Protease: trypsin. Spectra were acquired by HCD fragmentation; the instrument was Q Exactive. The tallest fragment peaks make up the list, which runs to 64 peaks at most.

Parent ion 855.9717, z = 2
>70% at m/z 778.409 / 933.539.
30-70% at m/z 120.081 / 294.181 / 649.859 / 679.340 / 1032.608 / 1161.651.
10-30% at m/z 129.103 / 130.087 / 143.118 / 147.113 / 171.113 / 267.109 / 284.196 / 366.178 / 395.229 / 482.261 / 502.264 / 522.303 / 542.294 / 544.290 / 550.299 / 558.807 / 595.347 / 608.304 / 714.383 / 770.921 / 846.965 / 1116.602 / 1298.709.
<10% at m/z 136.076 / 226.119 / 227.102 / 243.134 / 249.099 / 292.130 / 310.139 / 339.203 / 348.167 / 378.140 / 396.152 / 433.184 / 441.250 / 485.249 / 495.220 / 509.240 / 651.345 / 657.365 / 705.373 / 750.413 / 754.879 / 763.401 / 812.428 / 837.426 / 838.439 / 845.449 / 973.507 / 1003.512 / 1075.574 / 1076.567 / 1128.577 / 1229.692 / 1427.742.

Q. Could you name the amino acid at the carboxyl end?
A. Residue: lysine (K).

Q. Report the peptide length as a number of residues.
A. It has 15 residues.

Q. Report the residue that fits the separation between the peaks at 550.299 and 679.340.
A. Observed 129.041, residue mass 129.043, matched to glutamate (E).

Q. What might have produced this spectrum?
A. AVIEHEVPQILSTFK
P(correct): 99%

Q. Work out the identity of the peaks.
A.
120.081,imm(F)
129.103,y1-H2O
130.087,y1-NH3
143.118,a2
147.113,y1
171.113,b2
226.119,internal PQ
243.134,internal IE
249.099,internal EH-H2O
267.109,internal EH
284.196,b3
294.181,y2
339.203,internal PQI
348.167,internal HEV-H2O
366.178,internal HEV
378.140,internal EHE-H2O
395.229,y3
396.152,internal EHE
482.261,y4
495.220,internal EHEV
502.264,b9++
522.303,a5
550.299,b5
558.807,b10++
595.347,y5
649.859,y11++
651.345,a6
679.340,b6
705.373,y12-H2O++
714.383,y12++
750.413,a7
770.921,y13++
778.409,b7
846.965,parent-H2O++
933.539,y8
1003.512,b9
1032.608,y9
1116.602,b10
1161.651,y10
1229.692,b11
1298.709,y11
1427.742,y12